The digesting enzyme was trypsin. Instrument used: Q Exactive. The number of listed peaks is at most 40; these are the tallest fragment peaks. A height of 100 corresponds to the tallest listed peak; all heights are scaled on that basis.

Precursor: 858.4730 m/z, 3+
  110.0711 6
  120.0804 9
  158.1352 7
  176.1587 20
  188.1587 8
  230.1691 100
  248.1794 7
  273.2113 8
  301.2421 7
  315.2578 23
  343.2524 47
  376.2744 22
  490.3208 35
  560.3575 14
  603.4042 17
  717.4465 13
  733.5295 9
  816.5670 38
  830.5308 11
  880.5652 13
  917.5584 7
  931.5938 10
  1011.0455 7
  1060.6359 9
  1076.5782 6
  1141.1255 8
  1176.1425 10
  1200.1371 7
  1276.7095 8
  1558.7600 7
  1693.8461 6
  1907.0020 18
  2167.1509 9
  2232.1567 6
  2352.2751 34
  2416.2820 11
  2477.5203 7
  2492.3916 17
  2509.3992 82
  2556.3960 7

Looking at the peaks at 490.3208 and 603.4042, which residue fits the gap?
Here the gap is 113.0834, a match for leucine or isoleucine (L/I) with its residue mass of 113.0841.

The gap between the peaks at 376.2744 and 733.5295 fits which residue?
The residue mass of lysine (K) with a TMT 6/10/11-plex tag is 357.2579, which matches the gap of 357.2551.

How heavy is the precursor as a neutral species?
It comes to 2572.397 Da, via (m/z − 1.00728) × 3.

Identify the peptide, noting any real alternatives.
(+229.16)-IFIGGLSTNTSEEDM(+15.99)K(+229.16)K(+229.16)
ID confidence: 0.99

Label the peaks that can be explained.
immonium F	120.0804
intact tag	230.1691
a1	315.2578
b1	343.2524
y1	376.2744
b2	490.3208
b3	603.4042
b5	717.4465
y2	733.5295
y3-CH4SO	816.5670
b6	830.5308
y3	880.5652
b7	917.5584
y4-CH4SO	931.5938
y5-CH4SO	1060.6359
y7-CH4SO	1276.7095
b14	1693.8461
y14-CH4SO	1907.0020
y16-CH4SO	2167.1509

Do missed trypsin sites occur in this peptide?
Cleavage did not occur after K16; the total is 1.

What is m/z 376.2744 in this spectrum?
Identity of m/z 376.2744: y1 - the last residue (K), charge 1+.

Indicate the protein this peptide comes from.
RRM domain-containing protein (NEMVEDRAFT_v1g108947, A7S8S5), residues 91 to 107.

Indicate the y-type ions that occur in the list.
y1, y2 and y3.